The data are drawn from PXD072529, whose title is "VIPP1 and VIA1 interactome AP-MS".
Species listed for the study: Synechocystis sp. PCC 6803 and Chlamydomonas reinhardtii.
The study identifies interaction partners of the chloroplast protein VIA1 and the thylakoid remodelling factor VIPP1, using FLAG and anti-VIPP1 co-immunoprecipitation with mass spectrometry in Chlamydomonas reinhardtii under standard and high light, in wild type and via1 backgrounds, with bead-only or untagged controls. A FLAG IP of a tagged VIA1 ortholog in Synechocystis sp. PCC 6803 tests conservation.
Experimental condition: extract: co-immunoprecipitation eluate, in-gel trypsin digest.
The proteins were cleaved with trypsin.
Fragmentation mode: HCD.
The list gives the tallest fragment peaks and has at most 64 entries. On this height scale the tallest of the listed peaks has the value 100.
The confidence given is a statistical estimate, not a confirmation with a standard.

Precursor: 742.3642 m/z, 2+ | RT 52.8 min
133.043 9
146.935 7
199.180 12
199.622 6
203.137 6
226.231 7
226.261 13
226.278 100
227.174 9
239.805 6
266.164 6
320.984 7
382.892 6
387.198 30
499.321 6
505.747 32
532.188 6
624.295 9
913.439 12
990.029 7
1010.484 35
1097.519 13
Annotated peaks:
387.20,y3 +PDR
913.44,y9
1010.48,y10 +P
505.75,y10++
227.17,b2 +LL
1097.52,b11
199.18,a2
133.04,imm C(cam)
Peptide: LLC(cam)SPPTAAADPDR (prob. 0.90)
Modified residues: carbamidomethylation on C3; Theoretical neutral mass: 1482.7137 Da; Mass error: +0.1 ppm; Share of listed intensity explained: 45%; Cleavages seen: 4 of 13; Protein: Uncharacterized protein (CHLRE_06g271950v5, A0A2K3DNG6); Organism: Chlamydomonas reinhardtii; Stretches of unproven order: C3-S4, P6-D11, P12-R14